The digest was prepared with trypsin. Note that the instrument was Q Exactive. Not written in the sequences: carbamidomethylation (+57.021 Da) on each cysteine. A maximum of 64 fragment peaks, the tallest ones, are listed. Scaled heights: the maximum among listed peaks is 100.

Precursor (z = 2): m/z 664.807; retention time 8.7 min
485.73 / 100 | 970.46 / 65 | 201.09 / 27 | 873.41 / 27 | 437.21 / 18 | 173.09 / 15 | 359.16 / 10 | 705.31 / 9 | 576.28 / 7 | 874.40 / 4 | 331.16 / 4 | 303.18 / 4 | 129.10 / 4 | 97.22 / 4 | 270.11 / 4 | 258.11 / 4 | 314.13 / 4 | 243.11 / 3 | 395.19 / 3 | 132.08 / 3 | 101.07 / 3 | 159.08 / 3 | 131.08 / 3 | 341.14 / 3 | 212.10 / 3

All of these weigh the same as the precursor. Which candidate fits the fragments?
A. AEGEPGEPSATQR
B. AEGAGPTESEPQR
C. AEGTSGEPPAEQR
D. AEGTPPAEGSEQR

D. Matched b and y ions: 3 for A, 3 for B, 6 for C and 10 for D.

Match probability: 99%
Fragment annotation:
485.73 → y_9 2+
970.46 → y_9
201.09 → b_2
873.41 → y_8
437.21 → y_8 2+
173.09 → a_2
359.16 → b_4
705.31 → y_6
576.28 → y_5
331.16 → a_4
303.18 → y_2
258.11 → b_3
395.19 → int PPAE
101.07 → immonium Q
159.08 → int GT
131.08 → int GT-CO
341.14 → b_4-H2O